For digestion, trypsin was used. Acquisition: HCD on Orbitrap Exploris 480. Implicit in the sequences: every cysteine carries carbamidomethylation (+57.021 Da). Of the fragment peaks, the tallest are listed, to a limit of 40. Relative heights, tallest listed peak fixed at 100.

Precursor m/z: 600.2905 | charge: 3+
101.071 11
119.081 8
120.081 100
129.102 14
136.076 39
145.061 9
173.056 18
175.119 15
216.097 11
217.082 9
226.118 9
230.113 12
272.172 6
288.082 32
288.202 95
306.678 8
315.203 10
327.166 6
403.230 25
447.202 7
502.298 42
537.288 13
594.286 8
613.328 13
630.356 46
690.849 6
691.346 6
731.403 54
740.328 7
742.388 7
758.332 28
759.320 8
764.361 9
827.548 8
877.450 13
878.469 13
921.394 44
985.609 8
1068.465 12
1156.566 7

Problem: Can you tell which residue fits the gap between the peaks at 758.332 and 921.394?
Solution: Difference 163.062, in line with tyrosine (Y) (residue mass 163.063).

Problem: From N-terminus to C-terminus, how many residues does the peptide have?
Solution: A total of 15 residues.

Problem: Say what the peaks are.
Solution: 175.119 y1 +R, 288.202 y2 +I, 403.230 y3 +D, 502.298 y4 +V, 630.356 y5 +Q, 731.403 y6 +T, 878.469 y7 +F, 1156.566 y9 +DY, 173.056 b2 +DG, 288.082 b3 +D, 758.332 b7, 921.394 b8 +Y, 1068.465 b9 +F, 613.328 y5-NH3, 306.678 y5-H2O++, 690.849 y11-H2O++, 691.346 y11-NH3++, 740.328 b7-H2O, 145.061 a2, 594.286 parent-H2O+++, 230.113 int(TQ), 101.071 imm(Q), 120.081 imm(F), 136.076 imm(Y)

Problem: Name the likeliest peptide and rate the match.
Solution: {"DGDINKDYFTQVDIR": "99%"}

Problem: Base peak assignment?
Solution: m/z 120.081 is identified as imm(F), representing the immonium ion of phenylalanine.